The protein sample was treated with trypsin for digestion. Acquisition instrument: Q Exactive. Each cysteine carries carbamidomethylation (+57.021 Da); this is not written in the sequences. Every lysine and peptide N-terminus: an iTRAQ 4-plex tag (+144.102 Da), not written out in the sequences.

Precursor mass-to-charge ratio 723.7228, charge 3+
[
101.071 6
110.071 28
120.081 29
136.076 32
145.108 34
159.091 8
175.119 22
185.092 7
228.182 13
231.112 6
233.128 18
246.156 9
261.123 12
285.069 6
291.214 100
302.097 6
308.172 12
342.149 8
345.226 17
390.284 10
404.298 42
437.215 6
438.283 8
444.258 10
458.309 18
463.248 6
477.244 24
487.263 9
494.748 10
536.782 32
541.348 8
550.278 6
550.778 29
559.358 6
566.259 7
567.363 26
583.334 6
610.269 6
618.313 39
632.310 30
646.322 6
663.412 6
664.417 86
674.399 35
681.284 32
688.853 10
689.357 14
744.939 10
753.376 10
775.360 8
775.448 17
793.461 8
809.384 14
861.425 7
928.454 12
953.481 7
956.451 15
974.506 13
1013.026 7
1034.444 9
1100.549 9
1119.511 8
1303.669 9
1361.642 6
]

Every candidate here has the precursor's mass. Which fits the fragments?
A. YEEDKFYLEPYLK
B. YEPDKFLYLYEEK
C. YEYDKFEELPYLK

A; YEEDKFYLEPYLK. The matched b and y ions number 17 for A, 3 for B and 8 for C.

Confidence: almost certain, 99%
Peak assignments: {"imm. F": 120.081, "imm. Y": 136.076, "whole tag": 145.108, "internal-PY-CO": 233.128, "internal-PY": 261.123, "y_1+": 291.214, "b_1+": 308.172, "y_2+": 404.298, "b_2+": 437.215, "b_5++": 477.244, "b_6++": 550.778, "b_3+": 566.259, "y_3+": 567.363, "internal-KFY": 583.334, "b_7++": 632.310, "y_4+": 664.417, "b_4+": 681.284, "b_8++": 688.853, "b_8++ isotope": 689.357, "y_9++": 744.939, "b_9++": 753.376, "y_5-H2O+": 775.448, "y_5+": 793.461, "b_5+": 953.481, "b_6+": 1100.549}